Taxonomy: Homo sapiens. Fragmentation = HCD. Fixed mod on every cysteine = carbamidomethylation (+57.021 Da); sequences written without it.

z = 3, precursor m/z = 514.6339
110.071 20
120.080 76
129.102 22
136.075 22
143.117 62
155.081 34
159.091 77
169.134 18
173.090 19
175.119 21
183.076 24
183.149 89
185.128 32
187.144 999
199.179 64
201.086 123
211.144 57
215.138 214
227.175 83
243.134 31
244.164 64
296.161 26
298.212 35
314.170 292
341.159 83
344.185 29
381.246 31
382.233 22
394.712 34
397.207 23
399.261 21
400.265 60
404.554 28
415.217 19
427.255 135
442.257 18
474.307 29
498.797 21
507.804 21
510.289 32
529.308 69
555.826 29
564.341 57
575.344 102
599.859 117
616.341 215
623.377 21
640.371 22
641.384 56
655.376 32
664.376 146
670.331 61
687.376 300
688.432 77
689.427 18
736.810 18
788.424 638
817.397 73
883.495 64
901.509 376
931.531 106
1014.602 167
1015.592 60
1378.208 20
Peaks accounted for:
m/z 244.164: y2 +PK
m/z 400.265: y3 +R
m/z 529.308: y4 +E
m/z 616.341: y5 +S
m/z 687.376: y6 +A
m/z 788.424: y7 +T
m/z 394.712: y7(2+)
m/z 901.509: y8 +L
m/z 507.804: y9(2+) +L
m/z 564.341: y10(2+) +L
m/z 599.859: y11(2+) +A
m/z 664.376: y12(2+) +E
m/z 215.138: b2 +TL
m/z 415.217: b4 +EA
m/z 641.384: b6 +LL
m/z 129.102: y1-H2O
m/z 883.495: y8-H2O
m/z 442.257: y8-H2O(2+)
m/z 498.797: y9-H2O(2+)
m/z 555.826: y10-NH3(2+)
m/z 655.376: y12-H2O(2+)
m/z 397.207: b4-H2O
m/z 510.289: b5-H2O
m/z 623.377: b6-H2O
m/z 187.144: a2
m/z 155.081: internal TA-H2O
m/z 173.090: internal TA
m/z 183.076: internal EA-H2O
m/z 185.128: internal AL
m/z 199.179: internal LL-CO
m/z 201.086: internal EA
m/z 227.175: internal LL
m/z 243.134: internal LE
m/z 296.161: internal LEA-H2O
m/z 298.212: internal ALL
m/z 314.170: internal LEA
m/z 399.261: internal LLTA
m/z 427.255: internal LEAL
Interpretation: TLEALLLTASERPK
Certainty: 0.99
Modified residues: none; Elemental formula: C68H120N18O22; Theoretical neutral mass: 1540.8825 Da; Precursor mass error: -1.7 ppm; Intensity explained: 77%; Protein's organism: Homo sapiens